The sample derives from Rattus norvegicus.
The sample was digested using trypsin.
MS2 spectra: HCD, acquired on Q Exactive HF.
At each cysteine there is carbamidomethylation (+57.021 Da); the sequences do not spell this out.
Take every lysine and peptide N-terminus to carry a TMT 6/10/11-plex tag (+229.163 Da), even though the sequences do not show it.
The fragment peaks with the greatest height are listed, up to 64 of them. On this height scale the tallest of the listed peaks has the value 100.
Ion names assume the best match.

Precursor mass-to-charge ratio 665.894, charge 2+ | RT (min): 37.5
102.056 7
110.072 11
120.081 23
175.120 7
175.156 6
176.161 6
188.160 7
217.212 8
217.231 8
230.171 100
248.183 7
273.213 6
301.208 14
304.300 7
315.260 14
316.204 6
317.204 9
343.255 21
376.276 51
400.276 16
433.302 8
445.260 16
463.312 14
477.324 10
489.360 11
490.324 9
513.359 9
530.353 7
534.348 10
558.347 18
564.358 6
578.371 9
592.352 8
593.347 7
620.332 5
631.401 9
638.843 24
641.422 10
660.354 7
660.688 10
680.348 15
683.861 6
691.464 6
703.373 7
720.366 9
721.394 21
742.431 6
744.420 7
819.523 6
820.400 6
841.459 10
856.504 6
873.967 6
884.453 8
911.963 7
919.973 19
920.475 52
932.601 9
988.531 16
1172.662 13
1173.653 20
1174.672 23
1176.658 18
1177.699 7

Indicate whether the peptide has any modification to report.
Modifications to report: none.

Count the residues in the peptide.
Residues: 8.

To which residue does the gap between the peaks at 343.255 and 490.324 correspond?
The separation is 147.069, consistent with phenylalanine (F) at residue mass 147.068.

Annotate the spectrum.
376.28 y1; 477.32 y2; 564.36 y3; 841.46 y6; 988.53 y7; 343.26 b1; 490.32 b2; 315.26 a1; 120.08 imm F; 230.17 cleaved tag

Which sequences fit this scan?
IFGGYSTK - 0.99
Another precursor seems to contribute: AVIQLTTK/2 at m/z 666.44, with 400.28 b2; 513.36 b3; 578.37 y3; 641.42 b4; 932.60 y6